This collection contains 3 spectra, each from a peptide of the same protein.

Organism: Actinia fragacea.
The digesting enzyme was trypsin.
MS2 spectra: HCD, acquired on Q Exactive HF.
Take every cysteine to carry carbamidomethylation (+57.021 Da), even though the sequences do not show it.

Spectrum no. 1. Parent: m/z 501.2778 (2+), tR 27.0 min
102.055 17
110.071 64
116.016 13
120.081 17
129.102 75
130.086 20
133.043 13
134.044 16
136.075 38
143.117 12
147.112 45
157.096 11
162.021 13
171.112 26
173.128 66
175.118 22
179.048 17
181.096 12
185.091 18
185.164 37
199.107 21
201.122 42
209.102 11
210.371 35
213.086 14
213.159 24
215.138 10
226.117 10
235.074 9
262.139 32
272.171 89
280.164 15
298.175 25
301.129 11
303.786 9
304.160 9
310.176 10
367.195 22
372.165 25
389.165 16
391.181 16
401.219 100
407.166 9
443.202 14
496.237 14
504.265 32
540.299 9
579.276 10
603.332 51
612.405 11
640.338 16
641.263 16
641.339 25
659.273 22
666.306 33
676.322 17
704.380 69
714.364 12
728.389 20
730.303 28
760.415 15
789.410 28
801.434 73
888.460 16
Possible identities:
1. ISPTVIEDK - near certain, 99%
Marked peaks:
102.055 17 imm(E)
110.071 64 ?
116.016 13 ?
120.081 17 ?
129.102 75 y1-H2O
130.086 20 y1-NH3
133.043 13 ?
134.044 16 ?
136.075 38 ?
143.117 12 ?
147.112 45 y1
157.096 11 ?
162.021 13 ?
171.112 26 ?
173.128 66 a2
175.118 22 ?
179.048 17 ?
181.096 12 ?
185.091 18 ?
185.164 37 ?
199.107 21 ?
201.122 42 b2
209.102 11 ?
210.371 35 ?
213.086 14 ?
213.159 24 ?
215.138 10 ?
226.117 10 ?
235.074 9 ?
262.139 32 y2
272.171 89 ?
280.164 15 b3-H2O
298.175 25 b3
301.129 11 ?
303.786 9 ?
304.160 9 ?
310.176 10 ?
367.195 22 ?
372.165 25 ?
389.165 16 ?
391.181 16 y3
401.219 100 y7 2+
407.166 9 ?
443.202 14 ?
496.237 14 ?
504.265 32 y4
540.299 9 PTVIE internal
579.276 10 ?
603.332 51 y5
612.405 11 ?
640.338 16 ?
641.263 16 ?
641.339 25 ?
659.273 22 ?
666.306 33 ?
676.322 17 ?
704.380 69 y6
714.364 12 ?
728.389 20 ?
730.303 28 ?
760.415 15 ?
789.410 28 ?
801.434 73 y7
888.460 16 y8

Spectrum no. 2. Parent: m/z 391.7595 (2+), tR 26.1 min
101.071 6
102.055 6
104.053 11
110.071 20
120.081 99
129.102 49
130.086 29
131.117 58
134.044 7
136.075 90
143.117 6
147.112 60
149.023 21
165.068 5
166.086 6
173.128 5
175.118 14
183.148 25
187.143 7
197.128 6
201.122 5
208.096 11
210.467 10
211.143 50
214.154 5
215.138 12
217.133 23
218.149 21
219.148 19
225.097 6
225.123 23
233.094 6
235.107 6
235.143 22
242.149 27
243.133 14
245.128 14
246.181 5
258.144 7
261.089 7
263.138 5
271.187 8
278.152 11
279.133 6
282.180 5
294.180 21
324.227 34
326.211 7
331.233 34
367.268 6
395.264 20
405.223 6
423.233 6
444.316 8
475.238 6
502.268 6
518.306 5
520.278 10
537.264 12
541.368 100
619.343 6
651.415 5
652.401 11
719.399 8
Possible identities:
1. IQPLLAK - very likely, 95%
Marked peaks:
101.071 6 imm(Q)
102.055 6 ?
104.053 11 ?
110.071 20 ?
120.081 99 ?
129.102 49 y1-H2O
130.086 29 y1-NH3
131.117 58 ?
134.044 7 ?
136.075 90 ?
143.117 6 ?
147.112 60 y1
149.023 21 ?
165.068 5 ?
166.086 6 ?
173.128 5 ?
175.118 14 ?
183.148 25 ?
187.143 7 ?
197.128 6 ?
201.122 5 y2-NH3
208.096 11 ?
210.467 10 ?
211.143 50 ?
214.154 5 a2
215.138 12 ?
217.133 23 ?
218.149 21 y2
219.148 19 ?
225.097 6 ?
225.123 23 b2-NH3
233.094 6 ?
235.107 6 ?
235.143 22 ?
242.149 27 b2
243.133 14 ?
245.128 14 ?
246.181 5 ?
258.144 7 ?
261.089 7 ?
263.138 5 ?
271.187 8 y5 2+
278.152 11 ?
279.133 6 ?
282.180 5 ?
294.180 21 ?
324.227 34 PLL internal
326.211 7 ?
331.233 34 y3
367.268 6 ?
395.264 20 PLLA internal
405.223 6 ?
423.233 6 ?
444.316 8 y4
475.238 6 ?
502.268 6 ?
518.306 5 ?
520.278 10 ?
537.264 12 ?
541.368 100 y5
619.343 6 ?
651.415 5 ?
652.401 11 y6-NH3
719.399 8 ?

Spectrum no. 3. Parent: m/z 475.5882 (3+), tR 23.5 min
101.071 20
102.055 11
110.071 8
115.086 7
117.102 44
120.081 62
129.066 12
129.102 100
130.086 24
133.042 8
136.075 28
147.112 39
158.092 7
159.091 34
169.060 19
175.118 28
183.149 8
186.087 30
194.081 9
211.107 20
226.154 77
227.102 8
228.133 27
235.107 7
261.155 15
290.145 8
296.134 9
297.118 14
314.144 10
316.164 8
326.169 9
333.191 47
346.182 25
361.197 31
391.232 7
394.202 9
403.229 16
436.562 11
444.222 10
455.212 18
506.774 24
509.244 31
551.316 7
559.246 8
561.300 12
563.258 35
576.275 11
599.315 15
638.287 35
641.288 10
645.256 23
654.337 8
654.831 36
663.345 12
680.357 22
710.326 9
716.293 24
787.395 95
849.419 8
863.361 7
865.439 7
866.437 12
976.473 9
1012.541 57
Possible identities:
1. VQGQPKPEVEWK - near certain, 99%
Marked peaks:
101.071 20 imm(Q)
102.055 11 imm(E)
110.071 8 ?
115.086 7 ?
117.102 44 ?
120.081 62 ?
129.066 12 ?
129.102 100 y1-H2O
130.086 24 y1-NH3
133.042 8 ?
136.075 28 ?
147.112 39 y1
158.092 7 ?
159.091 34 imm(W)
169.060 19 ?
175.118 28 ?
183.149 8 ?
186.087 30 ?
194.081 9 ?
211.107 20 b2-NH3
226.154 77 ?
227.102 8 ?
228.133 27 b2
235.107 7 ?
261.155 15 ?
290.145 8 ?
296.134 9 ?
297.118 14 ?
314.144 10 QGQ internal
316.164 8 y2-NH3
326.169 9 PEV internal
333.191 47 y2
346.182 25 ?
361.197 31 ?
391.232 7 ?
394.202 9 y6 2+
403.229 16 ?
436.562 11 ?
444.222 10 y3-H2O
455.212 18 PEVE internal
506.774 24 y8 2+
509.244 31 ?
551.316 7 PKPEV internal
559.246 8 ?
561.300 12 y4
563.258 35 ?
576.275 11 ?
599.315 15 y10 2+
638.287 35 ?
641.288 10 PEVEW internal
645.256 23 ?
654.337 8 y11-H2O 2+
654.831 36 y11-NH3 2+
663.345 12 y11 2+
680.357 22 PKPEVE internal
710.326 9 ?
716.293 24 ?
787.395 95 y6
849.419 8 ?
863.361 7 ?
865.439 7 ?
866.437 12 ?
976.473 9 ?
1012.541 57 y8
Looks chimeric with: SGNRDDAFCIDR (3+, m/z 475.88): y1 175.12, y2 290.15, y3 403.23, y4 563.26, b6 645.26, y5 710.33, b7 716.29, b8 863.36

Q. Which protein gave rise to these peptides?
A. Titin-like isoform X3 (LOC116288075, A0A6P8HDK5, Actinia tenebrosa).